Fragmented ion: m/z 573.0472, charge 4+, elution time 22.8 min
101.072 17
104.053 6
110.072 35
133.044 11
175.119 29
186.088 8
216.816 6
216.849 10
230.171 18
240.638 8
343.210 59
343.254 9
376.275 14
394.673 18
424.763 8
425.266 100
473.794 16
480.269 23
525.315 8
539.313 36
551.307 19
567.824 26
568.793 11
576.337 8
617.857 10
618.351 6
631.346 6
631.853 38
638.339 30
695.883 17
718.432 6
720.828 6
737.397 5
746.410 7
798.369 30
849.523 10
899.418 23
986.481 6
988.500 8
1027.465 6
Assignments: 175.119 is y1 +R | 343.210 is y3 +PA | 480.269 is y4 +H | 240.638 is y4++ | 551.307 is y5 +A | 638.339 is y6 +S | 798.369 is y7 +C(+57.02) | 899.418 is y8 +T | 720.828 is y13++ | 849.523 is b3 +(+229.16)-K(+229.16)FD | 425.266 is b3++ | 473.794 is b4++ +P | 539.313 is b5++ +M | 567.824 is b6++ +G | 631.853 is b7++ +Q | 695.883 is b8++ +Q | 746.410 is b9++ +T | 737.397 is b9-H2O++ | 568.793 is prec-NH3++++ | 186.088 is internal-GQ | 101.072 is imm. Q | 104.053 is imm. M | 110.072 is imm. H | 133.044 is imm. C(cam) | 230.171 is cleaved tag
Likeliest peptide: (+229.16)-K(+229.16)FDPMGQQTC(+57.02)SAHPAR
Confidence in the match: 99%
Alternatives: none
Modified residues: a TMT 6/10/11-plex tag on the N-terminus, a TMT 6/10/11-plex tag on K1 and carbamidomethylation on C10
Molecular formula: C92[13C]8H159N27[15N]2O28S2
Explained intensity: 82%
Bond coverage: 12 of 15
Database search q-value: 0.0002
Precursor neutral mass: 2288.160 Da
Residues whose order the peaks leave open: K1-D3, P14-A15

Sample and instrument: In terms of species, the sample is from Rattus norvegicus. Sample details: material: adenohypophysis; multiplexed conditions: negative control and GnRH (gonadorelin) treated. Digestion: trypsin. Mass spectrometer: Q Exactive HF. Fragmentation method: HCD.